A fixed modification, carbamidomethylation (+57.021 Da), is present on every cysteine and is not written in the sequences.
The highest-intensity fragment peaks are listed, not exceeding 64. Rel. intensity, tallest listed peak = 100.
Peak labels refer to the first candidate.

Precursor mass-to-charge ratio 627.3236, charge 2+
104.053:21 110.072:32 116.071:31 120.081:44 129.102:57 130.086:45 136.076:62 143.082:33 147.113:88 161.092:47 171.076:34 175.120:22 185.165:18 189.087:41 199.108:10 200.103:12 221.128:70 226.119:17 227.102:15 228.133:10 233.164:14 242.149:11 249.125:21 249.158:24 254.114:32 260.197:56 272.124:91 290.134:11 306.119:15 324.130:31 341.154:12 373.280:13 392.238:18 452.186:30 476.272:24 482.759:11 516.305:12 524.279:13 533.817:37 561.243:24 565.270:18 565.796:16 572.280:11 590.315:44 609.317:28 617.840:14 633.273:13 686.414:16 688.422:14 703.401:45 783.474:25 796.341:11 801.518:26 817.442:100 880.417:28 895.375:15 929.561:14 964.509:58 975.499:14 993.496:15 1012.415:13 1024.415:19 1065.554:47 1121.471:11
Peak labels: 120.081 imm(F) | 129.102 y1-18 | 130.086 y1-17 | 147.113 y1 | 161.092 a2 | 171.076 b2-18 | 189.087 b2 | 221.128 int(TF-28) | 228.133 int(NL) | 249.125 int(TF) | 260.197 y2 | 272.124 b3-18 | 290.134 b3 | 476.272 y4 | 482.759 y8^2 | 524.279 y9-18^2 | 590.315 y5 | 703.401 y6 | 817.442 y7 | 964.509 y8 | 1065.554 y9
Candidate peptides:
  STTFNLNSEIK: very high
Precursor mass error: +2.2 ppm
Cleavages seen: 8 of 10
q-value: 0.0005
Precursor neutral mass: 1252.633 Da

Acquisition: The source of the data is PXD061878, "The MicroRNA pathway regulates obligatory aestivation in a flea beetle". This sample is of Psylliodes chrysocephalus origin. Cleaved with trypsin. Instrument = Q Exactive; fragmentation = HCD.